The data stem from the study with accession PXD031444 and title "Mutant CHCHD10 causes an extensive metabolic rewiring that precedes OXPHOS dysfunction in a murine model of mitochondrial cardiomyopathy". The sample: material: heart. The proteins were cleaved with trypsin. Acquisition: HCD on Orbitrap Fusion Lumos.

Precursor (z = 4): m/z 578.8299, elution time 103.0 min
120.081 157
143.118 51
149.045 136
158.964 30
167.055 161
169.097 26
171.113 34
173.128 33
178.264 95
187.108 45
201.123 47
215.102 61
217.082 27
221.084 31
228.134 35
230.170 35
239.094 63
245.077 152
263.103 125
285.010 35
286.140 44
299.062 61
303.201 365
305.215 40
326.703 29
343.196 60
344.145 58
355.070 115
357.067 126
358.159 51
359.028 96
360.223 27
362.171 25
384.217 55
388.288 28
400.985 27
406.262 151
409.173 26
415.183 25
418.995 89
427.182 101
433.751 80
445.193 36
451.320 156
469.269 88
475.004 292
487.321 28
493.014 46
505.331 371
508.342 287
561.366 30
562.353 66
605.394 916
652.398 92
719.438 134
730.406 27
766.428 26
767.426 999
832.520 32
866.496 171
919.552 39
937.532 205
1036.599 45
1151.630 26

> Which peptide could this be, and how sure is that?
(tmtpro)-TVFDVAVDELSLNPGK(tmtpro), probability 99%

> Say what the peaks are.
  767.426 b4
  605.394 y3
  505.331 b2
  303.201 y3^2
  508.342 y2
  937.532 b6
  866.496 b5
  120.081 F immonium
  451.320 y1
  245.077 int(DE)
  406.262 b1
  719.438 y4
  263.103 int(FD)
  652.398 b3
  215.102 int(DV)
  344.145 int(VDE)
  143.118 int(VA-28)
  358.159 int(DEL)
  201.123 int(LS)
  187.108 int(DV-28)
  1036.599 b7
  286.140 int(DVA)
  305.215 whole tag
  919.552 y6
  445.193 int(DELS)
  228.134 int(LN)
  171.113 int(VA)
  173.128 int(LS-28)
  832.520 y5
  487.321 b2-18
  360.223 y4^2
  217.082 int(DE-28)
  1151.630 b8
  415.183 int(AVDE)
  362.171 int(VFD)

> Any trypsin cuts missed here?
The peptide contains none.